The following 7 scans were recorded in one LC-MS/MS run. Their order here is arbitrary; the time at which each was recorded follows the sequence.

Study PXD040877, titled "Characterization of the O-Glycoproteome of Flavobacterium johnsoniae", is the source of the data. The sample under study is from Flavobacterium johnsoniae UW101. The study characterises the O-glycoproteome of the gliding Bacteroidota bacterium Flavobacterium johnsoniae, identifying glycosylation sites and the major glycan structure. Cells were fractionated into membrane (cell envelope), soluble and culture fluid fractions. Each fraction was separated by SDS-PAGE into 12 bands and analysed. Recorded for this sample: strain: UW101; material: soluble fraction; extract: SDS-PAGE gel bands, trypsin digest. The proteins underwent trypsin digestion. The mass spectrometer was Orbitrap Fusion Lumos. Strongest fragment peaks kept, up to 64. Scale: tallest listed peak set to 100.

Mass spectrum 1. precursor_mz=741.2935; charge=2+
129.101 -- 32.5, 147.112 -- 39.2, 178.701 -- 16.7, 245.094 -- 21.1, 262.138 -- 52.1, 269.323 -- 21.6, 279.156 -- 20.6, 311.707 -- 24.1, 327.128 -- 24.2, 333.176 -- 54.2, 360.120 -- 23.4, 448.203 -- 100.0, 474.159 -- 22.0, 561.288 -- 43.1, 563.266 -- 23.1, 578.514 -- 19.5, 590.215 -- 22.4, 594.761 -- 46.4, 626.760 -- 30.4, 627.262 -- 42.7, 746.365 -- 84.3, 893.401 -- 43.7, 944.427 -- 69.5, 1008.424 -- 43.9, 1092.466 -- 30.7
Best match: DGGPM(+15.99)DM(+15.99)GQIDADK
How sure: confident, 99%
Peak identities: 129.101 = y1-H2O; 147.112 = y1; 245.094 = int(PM(+15.99)); 262.138 = y2; 327.128 = b4; 333.176 = y3; 360.120 = int(PM(+15.99)D); 448.203 = y4; 474.159 = b5; 561.288 = y5; 594.761 = y11-CH4SO^2; 626.760 = y11^2; 627.262 = y11^2 isotope; 746.365 = y7; 893.401 = y8; 944.427 = y9-CH4SO; 1008.424 = y9
tR = 21.9 min

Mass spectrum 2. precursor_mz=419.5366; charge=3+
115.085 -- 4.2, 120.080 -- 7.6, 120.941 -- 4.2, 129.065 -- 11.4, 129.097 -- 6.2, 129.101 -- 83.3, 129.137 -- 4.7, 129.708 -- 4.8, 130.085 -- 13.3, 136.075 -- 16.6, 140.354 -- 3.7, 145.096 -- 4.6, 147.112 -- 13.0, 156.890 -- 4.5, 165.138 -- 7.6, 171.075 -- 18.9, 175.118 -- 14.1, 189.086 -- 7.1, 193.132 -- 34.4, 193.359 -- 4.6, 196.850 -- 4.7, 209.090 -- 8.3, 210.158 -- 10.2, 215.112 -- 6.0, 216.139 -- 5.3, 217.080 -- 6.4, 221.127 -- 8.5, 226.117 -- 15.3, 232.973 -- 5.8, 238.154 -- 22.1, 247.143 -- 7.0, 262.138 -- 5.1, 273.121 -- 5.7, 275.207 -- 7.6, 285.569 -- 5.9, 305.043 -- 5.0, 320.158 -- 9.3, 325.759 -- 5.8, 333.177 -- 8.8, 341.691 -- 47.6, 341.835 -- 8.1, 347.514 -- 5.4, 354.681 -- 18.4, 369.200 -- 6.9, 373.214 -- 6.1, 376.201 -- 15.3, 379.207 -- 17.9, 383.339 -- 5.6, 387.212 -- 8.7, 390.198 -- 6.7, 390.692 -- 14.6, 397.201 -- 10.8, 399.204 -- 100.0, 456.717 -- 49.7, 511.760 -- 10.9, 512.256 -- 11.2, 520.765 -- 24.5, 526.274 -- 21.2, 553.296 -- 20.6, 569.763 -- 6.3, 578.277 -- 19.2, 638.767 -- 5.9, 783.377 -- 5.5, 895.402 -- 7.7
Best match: TDKDDRFFGR
How sure: confident, 99%
Peak identities: 120.080 = F immonium; 175.118 = y1; 189.086 = a2; 215.112 = y2-NH3; 217.080 = b2; 333.177 = y5-NH3^2; 341.691 = y5^2; 347.514 = y8^3; 379.207 = y3; 390.198 = y6-H2O^2; 390.692 = y6-NH3^2; 399.204 = y6^2; 456.717 = y7^2; 511.760 = y8-H2O^2; 512.256 = y8-NH3^2; 520.765 = y8^2; 526.274 = y4; 569.763 = y9-NH3^2; 578.277 = y9^2; 895.402 = y7-NH3
tR = 21.8 min

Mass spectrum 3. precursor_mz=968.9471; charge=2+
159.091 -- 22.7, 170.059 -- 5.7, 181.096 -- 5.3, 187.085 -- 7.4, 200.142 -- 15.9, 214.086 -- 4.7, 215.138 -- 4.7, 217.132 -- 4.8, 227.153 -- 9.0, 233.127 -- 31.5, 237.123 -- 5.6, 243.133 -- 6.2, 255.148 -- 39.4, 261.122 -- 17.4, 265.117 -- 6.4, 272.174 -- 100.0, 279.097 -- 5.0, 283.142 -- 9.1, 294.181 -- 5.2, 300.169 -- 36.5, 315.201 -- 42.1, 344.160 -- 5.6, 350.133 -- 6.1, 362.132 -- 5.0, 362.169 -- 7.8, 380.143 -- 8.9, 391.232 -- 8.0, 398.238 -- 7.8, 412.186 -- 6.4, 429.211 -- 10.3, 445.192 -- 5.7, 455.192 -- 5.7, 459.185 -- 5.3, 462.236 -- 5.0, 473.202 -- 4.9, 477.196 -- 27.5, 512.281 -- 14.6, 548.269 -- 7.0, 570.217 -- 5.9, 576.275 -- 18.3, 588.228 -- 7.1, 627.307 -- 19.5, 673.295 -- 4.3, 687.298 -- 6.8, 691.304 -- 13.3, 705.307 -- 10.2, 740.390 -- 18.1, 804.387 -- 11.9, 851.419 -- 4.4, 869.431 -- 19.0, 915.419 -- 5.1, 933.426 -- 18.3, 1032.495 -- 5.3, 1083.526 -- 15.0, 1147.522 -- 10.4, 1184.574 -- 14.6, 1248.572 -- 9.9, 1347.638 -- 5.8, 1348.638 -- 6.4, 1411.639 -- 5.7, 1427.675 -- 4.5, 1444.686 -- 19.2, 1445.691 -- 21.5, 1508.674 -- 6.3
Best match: WLEPYTDVEIDNM(+15.99)PAK
How sure: confident, 99%
Peak identities: 159.091 = W immonium; 215.138 = int(LE-CO); 233.127 = int(PY-CO); 237.123 = int(YT-CO); 243.133 = int(LE); 261.122 = int(PY); 265.117 = int(YT); 272.174 = a2; 300.169 = b2; 315.201 = y3; 344.160 = int(PYT-H2O); 362.132 = int(YTD-H2O); 362.169 = int(PYT); 380.143 = int(YTD); 398.238 = y4-CH4SO; 429.211 = b3; 445.192 = int(TDVE); 462.236 = y4; 477.196 = int(PYTD); 512.281 = y5-CH4SO; 576.275 = y5; 627.307 = y6-CH4SO; 673.295 = y6-H2O; 691.304 = y6; 705.307 = int(PYTDVE); 740.390 = y7-CH4SO; 804.387 = y7; 869.431 = y8-CH4SO; 915.419 = y8-H2O; 933.426 = y8; 1032.495 = y9; 1083.526 = y10-CH4SO; 1147.522 = y10; 1184.574 = y11-CH4SO; 1248.572 = y11; 1347.638 = y12-CH4SO; 1348.638 = y12-CH4SO isotope; 1411.639 = y12; 1444.686 = y13-CH4SO; 1445.691 = y13-CH4SO isotope; 1508.674 = y13
tR = 37.1 min

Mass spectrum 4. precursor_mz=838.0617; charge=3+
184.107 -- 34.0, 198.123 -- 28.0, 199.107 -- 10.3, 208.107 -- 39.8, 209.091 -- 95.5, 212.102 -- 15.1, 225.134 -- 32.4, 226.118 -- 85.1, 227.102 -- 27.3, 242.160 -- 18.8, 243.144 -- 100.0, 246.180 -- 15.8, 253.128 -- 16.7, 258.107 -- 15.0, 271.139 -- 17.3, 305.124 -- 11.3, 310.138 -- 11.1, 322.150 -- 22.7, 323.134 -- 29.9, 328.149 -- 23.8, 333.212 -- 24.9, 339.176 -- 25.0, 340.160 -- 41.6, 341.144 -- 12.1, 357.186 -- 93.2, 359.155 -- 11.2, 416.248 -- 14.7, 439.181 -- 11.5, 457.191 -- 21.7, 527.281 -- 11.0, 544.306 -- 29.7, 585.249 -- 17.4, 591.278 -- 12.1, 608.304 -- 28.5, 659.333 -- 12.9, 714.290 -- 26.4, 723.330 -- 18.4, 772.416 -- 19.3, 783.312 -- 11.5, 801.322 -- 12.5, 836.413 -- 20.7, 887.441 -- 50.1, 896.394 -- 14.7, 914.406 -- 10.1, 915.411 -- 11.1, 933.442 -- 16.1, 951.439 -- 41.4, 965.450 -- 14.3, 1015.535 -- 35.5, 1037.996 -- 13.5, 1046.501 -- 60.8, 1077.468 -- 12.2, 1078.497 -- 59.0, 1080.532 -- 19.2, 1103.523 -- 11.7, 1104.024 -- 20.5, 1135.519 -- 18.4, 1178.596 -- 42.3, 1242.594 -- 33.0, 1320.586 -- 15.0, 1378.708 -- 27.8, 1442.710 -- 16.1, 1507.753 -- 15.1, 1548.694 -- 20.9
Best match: NKNPETEQESLYKDLDQM(+15.99)SVK
How sure: confident, 99%
Peak identities: 184.107 = int(NP-CO); 199.107 = int(PE-CO); 209.091 = int(PE-H2O); 212.102 = int(NP); 225.134 = b2-H2O; 226.118 = b2-NH3; 227.102 = int(PE); 243.144 = b2; 246.180 = y2; 258.107 = int(EQ); 310.138 = int(PET-H2O); 323.134 = int(NPE-H2O); 328.149 = int(PET); 333.212 = y3; 339.176 = b3-H2O; 340.160 = b3-NH3; 341.144 = int(NPE); 357.186 = b3; 359.155 = int(TEQ); 416.248 = y4-CH4SO; 457.191 = int(PETE); 544.306 = y5-CH4SO; 585.249 = int(PETEQ); 591.278 = y5-NH3; 608.304 = y5; 659.333 = y6-CH4SO; 714.290 = int(PETEQE); 723.330 = y6; 772.416 = y7-CH4SO; 836.413 = y7; 887.441 = y8-CH4SO; 951.439 = y8; 965.450 = y16^2; 1015.535 = y9-CH4SO; 1046.501 = y18-CH4SO^2; 1078.497 = y18^2; 1103.523 = y19-CH4SO^2; 1104.024 = y19-CH4SO^2 isotope; 1135.519 = y19^2; 1178.596 = y10-CH4SO; 1242.594 = y10; 1378.708 = y12-CH4SO; 1442.710 = y12; 1507.753 = y13-CH4SO
tR = 27.2 min

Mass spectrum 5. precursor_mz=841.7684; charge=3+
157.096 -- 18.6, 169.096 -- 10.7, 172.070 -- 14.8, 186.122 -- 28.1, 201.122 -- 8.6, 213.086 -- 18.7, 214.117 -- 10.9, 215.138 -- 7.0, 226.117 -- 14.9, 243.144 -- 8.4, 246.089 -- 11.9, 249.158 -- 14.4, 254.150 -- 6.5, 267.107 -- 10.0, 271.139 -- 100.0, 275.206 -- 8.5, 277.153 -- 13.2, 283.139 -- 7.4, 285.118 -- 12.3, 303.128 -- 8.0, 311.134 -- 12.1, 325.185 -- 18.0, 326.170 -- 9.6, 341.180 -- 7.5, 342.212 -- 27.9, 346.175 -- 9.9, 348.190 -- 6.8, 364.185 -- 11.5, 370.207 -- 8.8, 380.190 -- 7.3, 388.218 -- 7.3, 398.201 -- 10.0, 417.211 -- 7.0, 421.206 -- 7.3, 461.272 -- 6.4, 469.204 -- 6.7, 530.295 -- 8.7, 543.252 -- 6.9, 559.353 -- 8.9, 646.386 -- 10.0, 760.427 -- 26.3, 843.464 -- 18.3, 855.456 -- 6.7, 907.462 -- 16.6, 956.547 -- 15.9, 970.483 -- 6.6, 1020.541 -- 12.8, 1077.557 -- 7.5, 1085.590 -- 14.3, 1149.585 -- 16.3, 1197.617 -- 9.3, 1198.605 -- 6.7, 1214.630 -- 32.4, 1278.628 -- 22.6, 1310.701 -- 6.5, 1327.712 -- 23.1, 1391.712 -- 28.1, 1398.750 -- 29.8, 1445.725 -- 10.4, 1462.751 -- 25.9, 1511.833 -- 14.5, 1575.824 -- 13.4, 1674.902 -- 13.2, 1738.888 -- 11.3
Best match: VGNVGSASIYLALEELM(+15.99)NSGNLKK
How sure: confident, 99%
Peak identities: 157.096 = b2; 243.144 = a3; 271.139 = b3; 275.206 = y2; 303.128 = int(GSAS); 342.212 = a4; 346.175 = int(SIY-H2O); 348.190 = int(YLA); 364.185 = int(SIY); 370.207 = b4; 461.272 = int(IYLA); 559.353 = y5; 646.386 = y6; 760.427 = y7; 843.464 = y8-CH4SO; 907.462 = y8; 956.547 = y9-CH4SO; 1020.541 = y9; 1077.557 = y20^2; 1085.590 = y10-CH4SO; 1149.585 = y10; 1214.630 = y11-CH4SO; 1278.628 = y11; 1327.712 = y12-CH4SO; 1391.712 = y12; 1398.750 = y13-CH4SO; 1445.725 = y13-NH3; 1462.751 = y13; 1511.833 = y14-CH4SO; 1575.824 = y14; 1674.902 = y15-CH4SO; 1738.888 = y15
tR = 41.9 min

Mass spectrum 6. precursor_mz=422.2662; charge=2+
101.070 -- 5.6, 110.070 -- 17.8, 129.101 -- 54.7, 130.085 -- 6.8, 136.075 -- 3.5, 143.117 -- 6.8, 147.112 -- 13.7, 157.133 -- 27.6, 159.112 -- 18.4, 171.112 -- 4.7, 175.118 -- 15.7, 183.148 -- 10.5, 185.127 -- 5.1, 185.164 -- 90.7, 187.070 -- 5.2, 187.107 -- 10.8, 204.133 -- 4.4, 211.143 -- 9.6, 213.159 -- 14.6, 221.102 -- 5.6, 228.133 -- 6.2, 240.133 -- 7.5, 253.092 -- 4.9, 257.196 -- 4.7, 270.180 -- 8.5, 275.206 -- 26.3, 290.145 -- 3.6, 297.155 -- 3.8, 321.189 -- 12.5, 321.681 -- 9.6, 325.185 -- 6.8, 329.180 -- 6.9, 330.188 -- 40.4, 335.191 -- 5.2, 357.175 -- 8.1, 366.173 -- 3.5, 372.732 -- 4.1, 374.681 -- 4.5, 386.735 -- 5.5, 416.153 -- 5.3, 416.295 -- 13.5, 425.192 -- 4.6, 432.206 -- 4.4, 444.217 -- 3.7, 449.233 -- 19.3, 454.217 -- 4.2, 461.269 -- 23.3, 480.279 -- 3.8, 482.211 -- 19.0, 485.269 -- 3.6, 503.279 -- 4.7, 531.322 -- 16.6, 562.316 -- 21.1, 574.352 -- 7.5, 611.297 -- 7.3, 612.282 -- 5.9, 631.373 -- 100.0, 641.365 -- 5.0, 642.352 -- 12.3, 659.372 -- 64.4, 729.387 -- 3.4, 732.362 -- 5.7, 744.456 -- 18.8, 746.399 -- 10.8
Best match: VIGIGEKK
How sure: confident, 99%
Peak identities: 129.101 = y1-H2O; 130.085 = y1-NH3; 147.112 = y1; 185.164 = a2; 213.159 = b2; 228.133 = int(GIG); 257.196 = y2-H2O; 270.180 = b3; 275.206 = y2; 357.175 = int(GIGE); 372.732 = y7^2; 461.269 = y4; 574.352 = y5; 631.373 = y6; 744.456 = y7
tR = 20.8 min

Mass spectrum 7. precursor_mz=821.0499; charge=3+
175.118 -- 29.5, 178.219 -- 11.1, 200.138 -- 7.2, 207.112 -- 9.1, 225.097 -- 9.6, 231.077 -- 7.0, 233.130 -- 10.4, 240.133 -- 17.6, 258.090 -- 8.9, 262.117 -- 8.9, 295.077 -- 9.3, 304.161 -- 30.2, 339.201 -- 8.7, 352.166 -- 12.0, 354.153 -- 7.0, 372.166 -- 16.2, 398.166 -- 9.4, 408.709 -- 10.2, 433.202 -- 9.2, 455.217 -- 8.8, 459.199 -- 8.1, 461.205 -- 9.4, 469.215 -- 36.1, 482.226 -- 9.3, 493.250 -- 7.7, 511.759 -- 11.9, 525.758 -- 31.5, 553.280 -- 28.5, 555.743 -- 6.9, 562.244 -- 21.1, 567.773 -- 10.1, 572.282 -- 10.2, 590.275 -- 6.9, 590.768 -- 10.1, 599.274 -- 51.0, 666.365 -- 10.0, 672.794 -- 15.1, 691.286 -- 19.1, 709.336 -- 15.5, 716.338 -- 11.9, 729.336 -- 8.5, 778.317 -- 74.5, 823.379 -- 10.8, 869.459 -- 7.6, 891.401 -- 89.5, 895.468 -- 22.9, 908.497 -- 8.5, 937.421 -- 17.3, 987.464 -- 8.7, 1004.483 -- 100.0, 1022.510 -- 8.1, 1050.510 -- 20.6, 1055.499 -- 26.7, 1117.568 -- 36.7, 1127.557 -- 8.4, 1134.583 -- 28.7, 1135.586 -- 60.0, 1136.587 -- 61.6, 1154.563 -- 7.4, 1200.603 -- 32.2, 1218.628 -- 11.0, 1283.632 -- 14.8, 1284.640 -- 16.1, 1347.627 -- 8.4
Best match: YAHSLHNNLM(+15.99)M(+15.99)ILLSEEEER
How sure: confident, 99%
Peak identities: 175.118 = y1; 207.112 = a2; 225.097 = int(HS); 295.077 = int(M(+15.99)M(+15.99)); 304.161 = y2; 354.153 = b3-H2O; 372.166 = b3; 433.202 = y3; 459.199 = b4; 469.215 = b8^2; 525.758 = b9^2; 562.244 = y4; 572.282 = b5; 590.275 = b10-H2O^2; 590.768 = b10-NH3^2; 599.274 = b10^2; 672.794 = b11^2; 691.286 = y5; 709.336 = b6; 729.336 = b12^2; 778.317 = y6; 823.379 = b7; 891.401 = y7; 937.421 = b8; 987.464 = y8-NH3; 1004.483 = y8; 1022.510 = a9; 1050.510 = b9; 1117.568 = y9; 1200.603 = y10-CH4SO
tR = 31.3 min